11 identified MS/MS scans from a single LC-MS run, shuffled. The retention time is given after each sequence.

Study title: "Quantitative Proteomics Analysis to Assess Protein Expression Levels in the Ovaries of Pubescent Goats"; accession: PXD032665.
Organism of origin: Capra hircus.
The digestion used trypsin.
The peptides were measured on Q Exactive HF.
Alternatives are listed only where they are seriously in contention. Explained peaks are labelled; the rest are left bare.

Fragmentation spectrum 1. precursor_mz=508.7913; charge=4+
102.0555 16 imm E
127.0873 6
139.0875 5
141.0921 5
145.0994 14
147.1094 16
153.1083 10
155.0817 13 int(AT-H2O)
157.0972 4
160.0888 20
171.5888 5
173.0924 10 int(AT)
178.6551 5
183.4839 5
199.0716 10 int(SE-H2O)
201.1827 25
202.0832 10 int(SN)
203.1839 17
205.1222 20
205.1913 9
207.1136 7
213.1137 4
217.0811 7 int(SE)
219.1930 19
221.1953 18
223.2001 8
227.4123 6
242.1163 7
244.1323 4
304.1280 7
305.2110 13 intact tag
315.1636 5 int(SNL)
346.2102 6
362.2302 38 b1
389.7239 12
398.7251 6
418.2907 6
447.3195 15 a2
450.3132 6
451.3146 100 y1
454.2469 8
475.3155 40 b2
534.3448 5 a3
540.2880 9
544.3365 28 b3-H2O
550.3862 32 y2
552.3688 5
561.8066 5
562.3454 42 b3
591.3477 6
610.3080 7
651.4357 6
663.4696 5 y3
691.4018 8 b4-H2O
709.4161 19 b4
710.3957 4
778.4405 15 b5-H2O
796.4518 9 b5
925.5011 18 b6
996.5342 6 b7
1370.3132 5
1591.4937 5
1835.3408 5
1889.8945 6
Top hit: [iTRAQ8plex]-GLSFSEATASNLVK[iTRAQ8plex], very high
Elution time: 44.8 minutes

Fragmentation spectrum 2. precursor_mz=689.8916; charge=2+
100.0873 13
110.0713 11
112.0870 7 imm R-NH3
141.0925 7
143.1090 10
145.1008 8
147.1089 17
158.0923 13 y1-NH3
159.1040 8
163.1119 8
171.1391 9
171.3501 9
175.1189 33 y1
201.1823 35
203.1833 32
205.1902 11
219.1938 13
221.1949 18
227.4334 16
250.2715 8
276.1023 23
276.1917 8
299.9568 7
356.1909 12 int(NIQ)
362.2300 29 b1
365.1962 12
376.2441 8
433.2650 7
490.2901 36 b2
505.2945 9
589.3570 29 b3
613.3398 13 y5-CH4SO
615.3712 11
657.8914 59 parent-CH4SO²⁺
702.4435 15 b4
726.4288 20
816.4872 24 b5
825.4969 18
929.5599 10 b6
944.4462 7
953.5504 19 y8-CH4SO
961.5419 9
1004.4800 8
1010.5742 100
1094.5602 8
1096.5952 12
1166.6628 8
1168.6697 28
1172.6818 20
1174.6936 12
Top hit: [iTRAQ8plex]-GQVLNIQM[Oxidation]R, very high
Elution time: 33.0 minutes

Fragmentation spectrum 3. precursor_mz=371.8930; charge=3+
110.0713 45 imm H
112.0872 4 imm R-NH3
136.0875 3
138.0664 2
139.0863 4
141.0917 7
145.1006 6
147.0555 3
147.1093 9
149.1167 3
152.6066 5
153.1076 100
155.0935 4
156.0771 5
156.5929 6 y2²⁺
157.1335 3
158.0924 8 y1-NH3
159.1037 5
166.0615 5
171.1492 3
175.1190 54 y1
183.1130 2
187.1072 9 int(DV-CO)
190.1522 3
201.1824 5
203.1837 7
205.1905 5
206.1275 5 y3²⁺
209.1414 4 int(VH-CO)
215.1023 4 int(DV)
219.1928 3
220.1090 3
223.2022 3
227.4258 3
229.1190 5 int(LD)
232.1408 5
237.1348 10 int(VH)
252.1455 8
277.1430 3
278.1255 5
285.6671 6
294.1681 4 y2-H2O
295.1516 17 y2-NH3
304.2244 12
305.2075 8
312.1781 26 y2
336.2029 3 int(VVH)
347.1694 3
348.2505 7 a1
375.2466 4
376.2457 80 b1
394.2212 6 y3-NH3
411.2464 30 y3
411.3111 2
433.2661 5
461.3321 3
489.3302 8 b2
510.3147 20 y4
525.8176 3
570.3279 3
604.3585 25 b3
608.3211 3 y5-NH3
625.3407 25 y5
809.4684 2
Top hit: [iTRAQ8plex]-ALDVVHR, very high
Elution time: 28.8 minutes

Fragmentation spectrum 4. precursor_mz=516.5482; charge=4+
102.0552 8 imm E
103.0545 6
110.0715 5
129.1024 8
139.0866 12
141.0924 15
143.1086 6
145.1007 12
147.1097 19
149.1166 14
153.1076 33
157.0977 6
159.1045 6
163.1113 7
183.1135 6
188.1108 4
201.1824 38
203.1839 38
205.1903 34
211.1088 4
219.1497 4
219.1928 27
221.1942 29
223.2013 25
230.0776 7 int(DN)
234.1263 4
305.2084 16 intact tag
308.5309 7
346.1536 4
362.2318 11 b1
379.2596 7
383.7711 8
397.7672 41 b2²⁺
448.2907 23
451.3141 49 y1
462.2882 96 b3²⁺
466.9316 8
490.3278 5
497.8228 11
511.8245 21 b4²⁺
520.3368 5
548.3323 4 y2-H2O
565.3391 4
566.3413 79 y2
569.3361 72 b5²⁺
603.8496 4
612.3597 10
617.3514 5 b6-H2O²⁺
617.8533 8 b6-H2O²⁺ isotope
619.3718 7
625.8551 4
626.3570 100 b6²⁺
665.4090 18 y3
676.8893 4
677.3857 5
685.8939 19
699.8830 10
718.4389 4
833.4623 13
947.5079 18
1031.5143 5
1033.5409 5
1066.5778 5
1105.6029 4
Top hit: [iTRAQ8plex]-GK[iTRAQ8plex]EVDNFVDK[iTRAQ8plex], very high
Elution time: 32.8 minutes

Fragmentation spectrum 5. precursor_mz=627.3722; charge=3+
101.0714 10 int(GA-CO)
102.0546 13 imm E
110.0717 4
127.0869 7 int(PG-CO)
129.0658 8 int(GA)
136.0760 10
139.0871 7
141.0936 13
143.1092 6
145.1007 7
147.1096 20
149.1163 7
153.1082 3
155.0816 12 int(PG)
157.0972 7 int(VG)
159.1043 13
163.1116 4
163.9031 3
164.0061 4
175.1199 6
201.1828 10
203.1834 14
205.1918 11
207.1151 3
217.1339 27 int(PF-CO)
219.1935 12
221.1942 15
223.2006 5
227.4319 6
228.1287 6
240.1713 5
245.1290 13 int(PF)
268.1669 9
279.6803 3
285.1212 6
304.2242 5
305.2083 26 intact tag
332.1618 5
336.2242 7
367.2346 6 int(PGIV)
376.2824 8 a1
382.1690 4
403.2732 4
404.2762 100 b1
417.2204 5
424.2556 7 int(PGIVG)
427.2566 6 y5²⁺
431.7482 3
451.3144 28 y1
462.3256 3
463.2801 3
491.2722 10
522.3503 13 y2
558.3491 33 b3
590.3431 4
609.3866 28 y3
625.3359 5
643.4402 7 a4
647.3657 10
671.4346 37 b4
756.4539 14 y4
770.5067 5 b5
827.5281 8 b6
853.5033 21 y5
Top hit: [iTRAQ8plex]-VPGIVGAEPFSAK[iTRAQ8plex], very high
Elution time: 46.4 minutes

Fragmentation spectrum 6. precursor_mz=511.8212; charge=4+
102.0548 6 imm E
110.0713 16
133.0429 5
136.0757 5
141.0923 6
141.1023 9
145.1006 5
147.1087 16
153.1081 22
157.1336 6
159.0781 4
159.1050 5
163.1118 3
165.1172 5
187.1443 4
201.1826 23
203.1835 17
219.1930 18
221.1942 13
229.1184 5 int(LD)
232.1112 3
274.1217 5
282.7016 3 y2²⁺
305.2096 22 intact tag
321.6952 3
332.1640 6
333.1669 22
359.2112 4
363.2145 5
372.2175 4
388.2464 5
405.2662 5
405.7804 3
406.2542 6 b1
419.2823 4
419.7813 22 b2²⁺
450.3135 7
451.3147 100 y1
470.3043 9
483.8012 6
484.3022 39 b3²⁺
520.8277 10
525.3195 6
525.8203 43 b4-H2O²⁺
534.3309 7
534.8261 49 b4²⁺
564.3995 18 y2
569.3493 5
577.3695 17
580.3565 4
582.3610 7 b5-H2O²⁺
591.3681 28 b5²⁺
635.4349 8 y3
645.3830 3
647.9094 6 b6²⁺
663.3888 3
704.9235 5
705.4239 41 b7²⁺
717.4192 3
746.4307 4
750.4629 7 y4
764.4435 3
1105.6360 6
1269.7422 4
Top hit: [iTRAQ8plex]-TK[iTRAQ8plex]ETLLDAIK[iTRAQ8plex], very high
Elution time: 42.3 minutes

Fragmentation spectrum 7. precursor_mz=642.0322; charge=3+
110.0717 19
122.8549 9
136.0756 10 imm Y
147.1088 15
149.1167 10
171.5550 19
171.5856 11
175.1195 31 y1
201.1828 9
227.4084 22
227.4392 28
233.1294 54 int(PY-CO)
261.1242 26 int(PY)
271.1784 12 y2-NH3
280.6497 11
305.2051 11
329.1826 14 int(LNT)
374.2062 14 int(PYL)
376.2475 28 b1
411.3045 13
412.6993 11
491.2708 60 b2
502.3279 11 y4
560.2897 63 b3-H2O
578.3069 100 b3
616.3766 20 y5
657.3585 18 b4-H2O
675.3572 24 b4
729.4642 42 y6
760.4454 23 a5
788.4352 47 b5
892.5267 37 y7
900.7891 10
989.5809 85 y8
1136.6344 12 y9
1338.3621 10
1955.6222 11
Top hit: [iTRAQ8plex]-ADSPIFPYLNTLLR, very high
Elution time: 58.9 minutes

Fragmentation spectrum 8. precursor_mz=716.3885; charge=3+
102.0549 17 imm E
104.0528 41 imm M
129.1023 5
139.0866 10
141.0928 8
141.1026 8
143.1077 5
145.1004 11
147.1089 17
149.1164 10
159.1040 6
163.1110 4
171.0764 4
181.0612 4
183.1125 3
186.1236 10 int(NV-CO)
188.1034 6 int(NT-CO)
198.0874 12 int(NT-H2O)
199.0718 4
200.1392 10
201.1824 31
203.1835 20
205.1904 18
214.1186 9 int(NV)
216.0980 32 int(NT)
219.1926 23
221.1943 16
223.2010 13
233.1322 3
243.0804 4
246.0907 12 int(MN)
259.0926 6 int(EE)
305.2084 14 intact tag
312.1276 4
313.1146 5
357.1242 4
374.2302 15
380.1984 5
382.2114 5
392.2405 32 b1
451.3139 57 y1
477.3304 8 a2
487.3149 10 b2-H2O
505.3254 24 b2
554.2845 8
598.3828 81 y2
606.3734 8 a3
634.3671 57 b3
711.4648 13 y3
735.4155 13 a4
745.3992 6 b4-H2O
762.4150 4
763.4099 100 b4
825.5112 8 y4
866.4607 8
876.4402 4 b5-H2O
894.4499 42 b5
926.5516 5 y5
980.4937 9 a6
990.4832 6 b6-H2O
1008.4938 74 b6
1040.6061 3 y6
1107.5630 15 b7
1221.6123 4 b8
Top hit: [iTRAQ8plex]-SLEEMNVNTNIFK[iTRAQ8plex], very high
Elution time: 48.0 minutes

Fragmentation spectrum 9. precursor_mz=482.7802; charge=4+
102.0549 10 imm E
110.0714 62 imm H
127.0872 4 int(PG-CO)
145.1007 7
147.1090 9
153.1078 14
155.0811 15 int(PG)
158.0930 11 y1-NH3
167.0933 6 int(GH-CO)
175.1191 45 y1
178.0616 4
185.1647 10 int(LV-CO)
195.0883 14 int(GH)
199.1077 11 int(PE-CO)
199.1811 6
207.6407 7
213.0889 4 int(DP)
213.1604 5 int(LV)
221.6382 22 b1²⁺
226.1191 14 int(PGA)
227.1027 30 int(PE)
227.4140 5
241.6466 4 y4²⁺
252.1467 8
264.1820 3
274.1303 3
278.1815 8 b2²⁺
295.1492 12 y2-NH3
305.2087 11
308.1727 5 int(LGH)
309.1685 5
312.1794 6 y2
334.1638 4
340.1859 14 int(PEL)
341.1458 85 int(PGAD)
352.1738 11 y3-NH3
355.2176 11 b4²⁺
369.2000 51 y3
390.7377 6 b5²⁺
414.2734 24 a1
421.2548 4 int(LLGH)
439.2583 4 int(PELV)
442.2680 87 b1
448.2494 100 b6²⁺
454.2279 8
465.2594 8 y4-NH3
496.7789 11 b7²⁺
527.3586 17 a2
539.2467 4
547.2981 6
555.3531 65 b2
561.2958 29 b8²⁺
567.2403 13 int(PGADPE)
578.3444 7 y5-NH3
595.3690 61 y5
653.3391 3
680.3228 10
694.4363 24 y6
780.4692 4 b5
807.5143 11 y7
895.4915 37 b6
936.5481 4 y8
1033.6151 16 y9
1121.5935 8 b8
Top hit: [iTRAQ8plex]-HLPGADPELVLLGHR, very high
Elution time: 42.6 minutes

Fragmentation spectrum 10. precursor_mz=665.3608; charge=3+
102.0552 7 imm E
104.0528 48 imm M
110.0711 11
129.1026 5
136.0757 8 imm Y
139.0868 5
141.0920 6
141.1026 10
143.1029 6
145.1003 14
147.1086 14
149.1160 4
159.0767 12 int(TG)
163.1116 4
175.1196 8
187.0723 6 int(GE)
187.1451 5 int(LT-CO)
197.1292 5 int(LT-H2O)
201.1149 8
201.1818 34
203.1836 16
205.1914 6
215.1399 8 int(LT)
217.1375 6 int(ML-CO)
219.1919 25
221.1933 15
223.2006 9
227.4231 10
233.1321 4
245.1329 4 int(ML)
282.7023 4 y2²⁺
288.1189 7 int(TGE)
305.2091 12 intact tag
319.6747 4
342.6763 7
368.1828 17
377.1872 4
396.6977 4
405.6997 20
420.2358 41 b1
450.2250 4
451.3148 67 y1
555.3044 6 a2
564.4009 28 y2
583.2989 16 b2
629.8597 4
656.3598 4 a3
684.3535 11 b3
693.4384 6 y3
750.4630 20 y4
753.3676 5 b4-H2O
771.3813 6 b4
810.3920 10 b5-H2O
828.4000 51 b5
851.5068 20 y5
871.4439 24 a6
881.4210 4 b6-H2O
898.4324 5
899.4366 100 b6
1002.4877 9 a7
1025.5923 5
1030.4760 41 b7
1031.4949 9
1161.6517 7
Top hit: [iTRAQ8plex]-DYTSGAMLTGELK[iTRAQ8plex], very high
Elution time: 42.0 minutes

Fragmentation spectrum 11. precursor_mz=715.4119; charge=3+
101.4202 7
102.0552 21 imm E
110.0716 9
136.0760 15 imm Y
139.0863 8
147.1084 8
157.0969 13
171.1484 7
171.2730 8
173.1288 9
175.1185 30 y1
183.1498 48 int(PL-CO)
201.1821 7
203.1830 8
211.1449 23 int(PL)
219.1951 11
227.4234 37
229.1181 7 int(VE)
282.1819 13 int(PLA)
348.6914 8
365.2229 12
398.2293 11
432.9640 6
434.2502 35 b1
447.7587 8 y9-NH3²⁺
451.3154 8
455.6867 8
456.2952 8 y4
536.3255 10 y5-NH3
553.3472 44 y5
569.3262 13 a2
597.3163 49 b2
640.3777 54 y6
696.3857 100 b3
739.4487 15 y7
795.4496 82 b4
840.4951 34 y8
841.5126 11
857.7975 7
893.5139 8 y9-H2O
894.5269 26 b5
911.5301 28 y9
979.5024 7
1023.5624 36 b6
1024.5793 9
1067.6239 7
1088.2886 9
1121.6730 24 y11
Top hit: [iTRAQ8plex]-EYVVVEPLATVSPPLAR, very high
Elution time: 54.4 minutes